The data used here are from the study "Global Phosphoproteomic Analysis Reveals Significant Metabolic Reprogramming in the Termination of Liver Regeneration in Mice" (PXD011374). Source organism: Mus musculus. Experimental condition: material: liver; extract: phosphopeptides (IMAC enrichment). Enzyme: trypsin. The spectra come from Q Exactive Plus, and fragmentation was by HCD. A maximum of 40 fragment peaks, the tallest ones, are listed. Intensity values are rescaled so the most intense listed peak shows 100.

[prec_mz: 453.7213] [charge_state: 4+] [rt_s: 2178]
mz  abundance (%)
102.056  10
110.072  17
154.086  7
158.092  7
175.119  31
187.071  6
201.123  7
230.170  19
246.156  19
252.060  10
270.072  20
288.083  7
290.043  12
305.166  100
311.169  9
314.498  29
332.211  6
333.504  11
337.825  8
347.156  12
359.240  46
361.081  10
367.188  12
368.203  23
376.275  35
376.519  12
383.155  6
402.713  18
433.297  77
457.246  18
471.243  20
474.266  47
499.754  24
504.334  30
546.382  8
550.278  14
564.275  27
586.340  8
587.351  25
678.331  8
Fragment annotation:
175.12,y1
246.16,y2
359.24,y3
474.27,y4
587.35,y5
368.20,b4 2+
347.16,b6 3+
158.09,y1-NH3
402.71,b5-H3PO4 2+
471.24,b6-H3PO4 2+
499.75,b7-H3PO4 2+
564.28,b8-H3PO4 2+
678.33,b10-H3PO4 2+
187.07,AD internal
102.06,Imm-E
110.07,Imm-H
230.17,tag ion
Proposed sequence: (+229.16)-YRADS(+79.97)HGELDLAR (prob. 0.99)
Mods: a TMT 6/10/11-plex tag on the N-terminus and phosphorylation on S5
Molecular formula: C71[13C]4H120N22[15N]O27P
Precursor error: -0.3 ppm
Share of listed intensity explained: 44%
Bonds covered: 7 of 12
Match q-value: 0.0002
Residues whose order the peaks leave open: Y1-D4, S5-H6, G7-E8